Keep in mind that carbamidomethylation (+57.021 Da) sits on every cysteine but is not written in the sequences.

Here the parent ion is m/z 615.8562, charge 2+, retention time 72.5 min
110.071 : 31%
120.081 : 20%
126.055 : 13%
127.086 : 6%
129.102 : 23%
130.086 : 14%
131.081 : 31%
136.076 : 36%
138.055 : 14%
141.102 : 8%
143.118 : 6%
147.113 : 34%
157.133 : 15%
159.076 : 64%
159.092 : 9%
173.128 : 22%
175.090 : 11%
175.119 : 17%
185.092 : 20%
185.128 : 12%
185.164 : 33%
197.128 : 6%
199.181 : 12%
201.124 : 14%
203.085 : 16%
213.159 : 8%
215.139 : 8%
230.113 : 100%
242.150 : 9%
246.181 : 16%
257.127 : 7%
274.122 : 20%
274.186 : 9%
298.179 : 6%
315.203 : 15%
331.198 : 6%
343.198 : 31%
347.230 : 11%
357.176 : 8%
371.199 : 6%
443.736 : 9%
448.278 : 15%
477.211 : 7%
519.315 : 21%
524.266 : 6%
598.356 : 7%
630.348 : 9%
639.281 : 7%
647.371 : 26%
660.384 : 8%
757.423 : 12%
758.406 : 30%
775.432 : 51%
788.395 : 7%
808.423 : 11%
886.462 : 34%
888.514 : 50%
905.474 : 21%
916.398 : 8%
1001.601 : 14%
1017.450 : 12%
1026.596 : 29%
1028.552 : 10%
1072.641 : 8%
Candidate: SAALIQQATTVK, confident, 99%
Modified residues: none
Chemical formula: C53H95N15O18
Theoretical neutral mass: 1229.6980 Da
Mass error: -0.1 ppm
Intensity explained: 56%
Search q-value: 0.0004
Order taken from the database: S1-A2
Identified fragments:
m/z 147.11: y_1+
m/z 246.18: y_2+
m/z 347.23: y_3+
m/z 448.28: y_4+
m/z 519.32: y_5+
m/z 647.37: y_6+
m/z 775.43: y_7+
m/z 888.51: y_8+
m/z 1001.60: y_9+
m/z 1072.64: y_10+
m/z 159.08: b_2+
m/z 230.11: b_3+
m/z 343.20: b_4+
m/z 129.10: y_1-H2O+
m/z 130.09: y_1-NH3+
m/z 630.35: y_6-NH3+
m/z 757.42: y_7-H2O+
m/z 758.41: y_7-NH3+
m/z 131.08: a_2+
m/z 315.20: a_4+
m/z 157.13: internal AL-CO
m/z 173.13: internal TV-CO
m/z 185.13: internal AL
m/z 201.12: internal TV
m/z 242.15: internal IQ
m/z 257.13: internal QQ

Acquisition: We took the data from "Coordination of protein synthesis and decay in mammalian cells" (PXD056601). The sample is from Mus musculus. The study asks how changes in global protein synthesis rates alter protein degradation and dilution rates in mammalian cells. It combines live-cell imaging and modelling with label-free proteomics of mouse fibroblasts (NIH/3T3) and mouse embryonic stem cells (CGR8) treated with cycloheximide or DMSO vehicle. The protease used was trypsin. Fragment spectra were generated by HCD and measured on Orbitrap Exploris 480.